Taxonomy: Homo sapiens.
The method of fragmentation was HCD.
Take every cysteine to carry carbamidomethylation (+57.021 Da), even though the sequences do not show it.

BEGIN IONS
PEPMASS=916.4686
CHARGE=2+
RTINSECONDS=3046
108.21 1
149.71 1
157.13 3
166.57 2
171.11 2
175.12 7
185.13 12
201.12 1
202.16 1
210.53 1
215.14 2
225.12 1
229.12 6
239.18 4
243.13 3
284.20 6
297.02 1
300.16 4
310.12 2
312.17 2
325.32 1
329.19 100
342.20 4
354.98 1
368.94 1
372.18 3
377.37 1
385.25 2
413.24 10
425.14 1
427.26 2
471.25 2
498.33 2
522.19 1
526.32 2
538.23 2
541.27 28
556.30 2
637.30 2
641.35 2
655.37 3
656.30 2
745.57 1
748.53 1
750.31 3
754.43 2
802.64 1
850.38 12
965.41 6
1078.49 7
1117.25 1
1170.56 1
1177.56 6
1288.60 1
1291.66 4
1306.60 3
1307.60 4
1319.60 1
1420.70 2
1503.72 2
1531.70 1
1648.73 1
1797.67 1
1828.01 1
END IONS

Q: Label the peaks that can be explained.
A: y1 175.12, y3 329.19, y5 541.27, y6 656.30, y8 850.38, y9 965.41, y10 1078.49, y11 1177.56, y12 1306.60, b2 185.13, b3 284.20, b4 413.24, b5 526.32, b6 655.37, b7 754.43, b12 1291.66, b14 1503.72, y3-NH3 312.17, y12-H2O 1288.60, y14-NH3 1531.70, a2 157.13, a4 385.25, a5 498.33, internal-AV 171.11, internal-VE-CO 201.12, internal-EL-CO 215.14, internal-EL-H2O 225.12, internal-VE 229.12, internal-EL 243.13, internal-AVE 300.16, internal-DGH 310.12, internal-VEL 342.20, internal-ELE 372.18, internal-DGHD 425.14, internal-VELE 471.25, y12 isotope 1307.60

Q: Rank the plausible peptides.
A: LAVELEVLDGHDPDPGR (prob. 99%)

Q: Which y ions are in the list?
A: y1, y3, y5, y6, y8, y9, y10, y11 and y12.